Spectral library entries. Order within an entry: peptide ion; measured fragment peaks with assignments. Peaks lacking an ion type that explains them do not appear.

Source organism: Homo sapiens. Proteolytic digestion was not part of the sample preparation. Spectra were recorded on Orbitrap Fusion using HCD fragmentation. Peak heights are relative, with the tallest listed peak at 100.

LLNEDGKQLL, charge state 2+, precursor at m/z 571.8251
[84.045,6.6] "imm. E-H2O"
[84.081,11.2] "imm. K-NH3"
[86.097,100.0] "imm. L/I"
[87.056,4.1] "imm. N"
[101.071,5.7] "imm. Q"
[102.055,3.0] "imm. E"
[132.103,13.6] "y(1)"
[186.125,6.2] "internal-GK"
[199.182,39.7] "a(2)"
[216.099,4.0] "internal-NE-CO"
[226.084,3.0] "internal-NE-H2O"
[227.177,18.4] "b(2)"
[228.136,2.9] "internal-LN"
[244.094,7.6] "internal-NE"
[245.188,6.6] "y(2)"
[301.153,3.0] "internal-DGK"
[341.221,4.5] "b(3)"
[359.123,3.4] "internal-NED"
[429.213,2.7] "internal-DGKQ"
[449.739,4.4] "b(8)++"
[458.743,5.5] "y(8)++"
[497.770,2.5] "b(9)-NH3++"
[506.282,20.7] "b(9)++"
[558.366,5.9] "y(5)"
[563.317,7.8] "prec-NH3++"
[585.292,2.8] "b(5)"
[673.393,8.4] "y(6)"
[770.411,4.7] "b(7)"
[802.437,6.0] "y(7)"
[898.470,19.7] "b(8)"
[916.481,30.8] "y(8)"
[994.519,2.4] "b(9)-NH3"
[1011.555,9.3] "b(9)"
[1029.564,3.3] "y(9)"
Confidence in the match: 0.99

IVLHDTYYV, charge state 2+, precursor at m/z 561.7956
[86.096,20.1] "imm. L/I"
[110.071,17.2] "imm. H"
[118.086,33.2] "y(1)"
[136.076,100.0] "imm. Y"
[185.165,8.2] "a(2)"
[213.160,6.6] "b(2)"
[223.156,2.2] "internal-LH-CO"
[251.150,6.6] "internal-LH"
[253.093,11.0] "internal-HD"
[281.150,25.6] "y(2)"
[336.130,3.7] "internal-HDT-H2O"
[350.219,1.8] "internal-VLH"
[354.141,3.2] "internal-HDT"
[366.177,6.5] "internal-LHD"
[435.308,2.6] "a(4)"
[446.714,1.6] "y(7)-H2O++"
[463.303,3.2] "b(4)"
[465.246,2.0] "internal-VLHD"
[467.225,3.0] "internal-LHDT"
[503.256,14.0] "b(8)++"
[517.205,2.4] "internal-HDTY"
[552.791,3.6] "prec-H2O++"
[578.330,5.5] "b(5)"
[661.367,6.0] "b(6)-H2O"
[679.377,11.5] "b(6)"
[814.446,5.6] "a(7)"
[824.430,12.0] "b(7)-H2O"
[842.440,44.0] "b(7)"
[892.418,7.4] "y(7)-H2O"
[910.433,5.8] "y(7)"
[977.509,2.1] "a(8)"
[1005.503,39.2] "b(8)"
Confidence in the match: 0.98